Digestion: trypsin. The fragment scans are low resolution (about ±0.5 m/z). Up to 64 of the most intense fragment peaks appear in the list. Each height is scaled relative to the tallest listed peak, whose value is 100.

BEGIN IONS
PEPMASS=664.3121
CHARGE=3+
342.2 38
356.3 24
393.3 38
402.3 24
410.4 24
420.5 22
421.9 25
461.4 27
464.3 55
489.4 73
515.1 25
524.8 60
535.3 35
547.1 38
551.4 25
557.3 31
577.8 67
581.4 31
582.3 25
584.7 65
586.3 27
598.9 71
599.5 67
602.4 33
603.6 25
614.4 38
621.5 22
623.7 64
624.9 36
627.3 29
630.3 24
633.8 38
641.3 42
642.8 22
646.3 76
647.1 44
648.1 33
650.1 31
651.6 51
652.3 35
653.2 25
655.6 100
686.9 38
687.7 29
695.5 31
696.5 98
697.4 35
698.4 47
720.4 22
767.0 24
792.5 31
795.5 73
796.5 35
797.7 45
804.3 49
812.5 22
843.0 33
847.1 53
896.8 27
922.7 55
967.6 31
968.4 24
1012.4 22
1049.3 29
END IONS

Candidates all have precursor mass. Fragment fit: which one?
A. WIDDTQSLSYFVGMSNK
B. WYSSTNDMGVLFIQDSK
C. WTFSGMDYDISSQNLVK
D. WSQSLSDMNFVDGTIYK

Best fit: D
Matched b and y fragment ions: 0 for A, 1 for B, 1 for C and 11 for D.

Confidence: 0.99
Assignments:
mz,ion
581.4,y5
696.5,y6
652.3,y11^2+
695.5,y12^2+
402.3,b3
489.4,b4
602.4,b5
804.3,b7
1049.3,b9
598.9,b10^2+
461.4,a4
795.5,y7 or y14^2+
697.4,y6 isotope